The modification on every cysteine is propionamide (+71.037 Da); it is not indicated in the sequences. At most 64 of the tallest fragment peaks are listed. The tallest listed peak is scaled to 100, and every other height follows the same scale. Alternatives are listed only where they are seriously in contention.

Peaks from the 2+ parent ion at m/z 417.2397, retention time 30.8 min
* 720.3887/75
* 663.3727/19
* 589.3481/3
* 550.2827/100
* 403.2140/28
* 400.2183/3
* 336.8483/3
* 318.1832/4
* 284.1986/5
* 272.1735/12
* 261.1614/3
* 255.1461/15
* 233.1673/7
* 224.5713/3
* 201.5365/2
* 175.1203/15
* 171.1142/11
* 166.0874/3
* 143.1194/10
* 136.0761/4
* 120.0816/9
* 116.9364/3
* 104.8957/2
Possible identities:
* LGIFMPR (confident)
Modified residues: none
Formula: C39H64N10O8S
Calculated mass: 832.4629 Da
Share of listed intensity explained: 93%
Bonds covered: 6 of 6
Protein match: acetate--CoA ligase (SAMN02745219_02301, A0A1M6IEE4)
Position in protein: 99-105
Neutral mass: 832.465 Da
Explained peaks:
  120.08 imm(F)
  143.12 a2
  171.11 b2
  175.12 y1
  233.17 int(IF-CO)
  255.15 y2-NH3
  261.16 int(IF)
  272.17 y2
  284.20 b3
  318.18 int(GIF)
  403.21 y3
  550.28 y4
  663.37 y5
  720.39 y6

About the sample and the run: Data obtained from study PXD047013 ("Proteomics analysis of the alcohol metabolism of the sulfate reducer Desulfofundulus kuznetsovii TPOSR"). Sample source (organism): Desulfofundulus sp. TPOSR. Sample conditions: strain: TPOSR (DSM 110707); genome: GCF_011393055.1; material: cells; treatment: lactate (20 mM) as electron donor; time: mid-exponential phase. The proteins had been digested by trypsin. Spectra from Orbitrap Exploris 480, fragmentation method HCD.